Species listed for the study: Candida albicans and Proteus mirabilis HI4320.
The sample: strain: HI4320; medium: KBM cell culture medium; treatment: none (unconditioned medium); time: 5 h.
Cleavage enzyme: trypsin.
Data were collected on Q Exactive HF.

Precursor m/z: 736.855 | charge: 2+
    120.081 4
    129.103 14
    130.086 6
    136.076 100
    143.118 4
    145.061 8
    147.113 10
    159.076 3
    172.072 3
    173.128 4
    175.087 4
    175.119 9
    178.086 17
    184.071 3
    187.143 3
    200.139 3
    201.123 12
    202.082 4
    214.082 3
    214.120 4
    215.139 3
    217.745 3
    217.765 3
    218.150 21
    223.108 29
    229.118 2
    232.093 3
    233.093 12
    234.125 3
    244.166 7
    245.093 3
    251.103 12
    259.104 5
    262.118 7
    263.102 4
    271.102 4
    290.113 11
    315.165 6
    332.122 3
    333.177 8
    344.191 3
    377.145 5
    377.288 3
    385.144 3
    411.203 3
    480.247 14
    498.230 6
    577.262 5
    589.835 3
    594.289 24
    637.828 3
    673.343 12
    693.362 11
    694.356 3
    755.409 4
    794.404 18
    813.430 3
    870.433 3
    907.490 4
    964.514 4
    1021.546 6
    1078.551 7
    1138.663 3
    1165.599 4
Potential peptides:
* YSGSGGGLTVNFDAK (prob. 0.50)
* YSGSGGGITVNFDAK (prob. 0.50)
Measured neutral mass: 1471.695 Da
What each peak is (first sequence):
* 136.076 = imm Y
* 223.108 = a2
* 594.289 = y5
* 218.150 = y2
* 794.404 = y7
* 129.103 = y1-18
* 480.247 = y4
* 233.093 = b2-18
* 251.103 = b2
* 201.123 = y2-17
* 290.113 = b3-18
* 693.362 = y6
* 147.113 = y1
* 333.177 = y3
* 145.061 = SG internal
* 262.118 = NF internal
* 1078.551 = y11
* 130.086 = y1-17
* 1021.546 = y10
* 315.165 = y3-18
* 577.262 = y5-17
* 377.145 = b4-18
* 259.104 = GSGG internal
* 964.514 = y9
* 214.120 = VN internal
* 120.081 = imm F
* 263.102 = FD internal
* 907.490 = y8
* 1165.599 = y12
* 202.082 = GSG internal
* 184.071 = GSG-18 internal
* 234.125 = NF-28 internal
* 200.139 = y2-18
* 214.082 = SGS-18 internal
* 215.139 = LT internal
* 172.072 = GGG internal
* 187.143 = LT-28 internal
* 232.093 = SGS internal